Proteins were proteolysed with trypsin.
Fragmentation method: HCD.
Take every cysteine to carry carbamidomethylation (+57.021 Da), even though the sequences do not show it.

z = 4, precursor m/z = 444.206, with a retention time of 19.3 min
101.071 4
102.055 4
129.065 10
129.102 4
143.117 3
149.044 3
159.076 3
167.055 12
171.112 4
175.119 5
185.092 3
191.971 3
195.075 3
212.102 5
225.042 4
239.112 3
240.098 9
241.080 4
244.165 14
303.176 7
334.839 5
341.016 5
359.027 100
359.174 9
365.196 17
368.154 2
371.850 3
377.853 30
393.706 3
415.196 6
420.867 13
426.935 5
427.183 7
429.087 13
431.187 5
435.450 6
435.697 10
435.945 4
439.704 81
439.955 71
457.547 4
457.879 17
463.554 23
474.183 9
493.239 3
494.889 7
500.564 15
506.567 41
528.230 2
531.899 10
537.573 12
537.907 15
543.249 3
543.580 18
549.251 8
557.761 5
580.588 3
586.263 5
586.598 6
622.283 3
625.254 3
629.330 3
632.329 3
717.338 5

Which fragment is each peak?
  175.119 y1
  303.176 y2
  334.839 y7+++
  377.853 y8+++
  420.867 y9+++
  463.554 y10+++
  506.567 y11+++
  549.251 y12+++
  415.196 y3-NH3
  543.249 y4-H2O
  493.239 y7-NH3++
  557.761 y8-NH3++
  622.283 y9-NH3++
  239.112 b2-H2O
  240.098 b2-NH3
  368.154 b3-H2O
  625.254 b5-H2O
  101.071 a1
  439.704 p-H2O++++
  439.955 p-NH3++++
  102.055 immonium E

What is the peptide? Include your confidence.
{"QQEQEEREREEQR": "99%"}

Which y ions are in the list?
y1, y2, y7, y8, y9, y10, y11 and y12.

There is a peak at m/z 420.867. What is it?
That peak, m/z 420.867, is y9+++: the last 9 residues (EEREREEQR), charge 3+.